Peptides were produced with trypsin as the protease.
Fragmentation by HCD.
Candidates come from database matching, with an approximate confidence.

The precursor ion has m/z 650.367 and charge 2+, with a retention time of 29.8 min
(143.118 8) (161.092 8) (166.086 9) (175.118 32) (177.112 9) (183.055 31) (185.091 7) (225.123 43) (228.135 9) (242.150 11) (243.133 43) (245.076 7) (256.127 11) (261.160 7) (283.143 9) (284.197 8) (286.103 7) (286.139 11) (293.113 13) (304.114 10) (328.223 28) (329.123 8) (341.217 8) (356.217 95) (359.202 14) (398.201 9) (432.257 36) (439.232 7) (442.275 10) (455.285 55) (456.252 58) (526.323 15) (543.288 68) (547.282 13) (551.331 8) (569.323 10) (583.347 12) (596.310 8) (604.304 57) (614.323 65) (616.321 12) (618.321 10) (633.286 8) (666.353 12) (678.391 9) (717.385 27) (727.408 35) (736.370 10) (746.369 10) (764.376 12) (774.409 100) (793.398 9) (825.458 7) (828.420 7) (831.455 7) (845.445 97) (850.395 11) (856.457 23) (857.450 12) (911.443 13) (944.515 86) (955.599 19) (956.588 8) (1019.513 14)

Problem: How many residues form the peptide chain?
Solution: Residue count: 13.

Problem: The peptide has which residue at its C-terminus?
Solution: Residue: arginine (R).

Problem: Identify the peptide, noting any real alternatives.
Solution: [+42.0106]-SLIVAGLGDGSIR (0.99)

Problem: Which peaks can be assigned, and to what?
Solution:
- 175.12: y1
- 225.12: b2-H2O
- 228.14: internal VAG
- 242.15: internal AGL
- 243.13: b2
- 284.20: internal IVA
- 286.14: internal LGD
- 328.22: a3
- 341.22: internal IVAG
- 356.22: b3
- 432.26: y4
- 455.29: b4
- 526.32: b5
- 547.28: y5
- 583.35: b6
- 604.30: y6
- 717.39: y7
- 774.41: y8
- 828.42: y9-NH3
- 845.45: y9
- 944.52: y10

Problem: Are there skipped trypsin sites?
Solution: No site was missed.

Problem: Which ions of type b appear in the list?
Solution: b2, b3, b4, b5 and b6.

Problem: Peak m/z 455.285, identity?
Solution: What appears at m/z 455.285 is b4, namely the first 4 residues (SLIV), charge 1+.

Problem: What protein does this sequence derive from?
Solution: Regulatory-associated protein of mTOR (RPTOR, Q8N122), residues 1179 to 1191.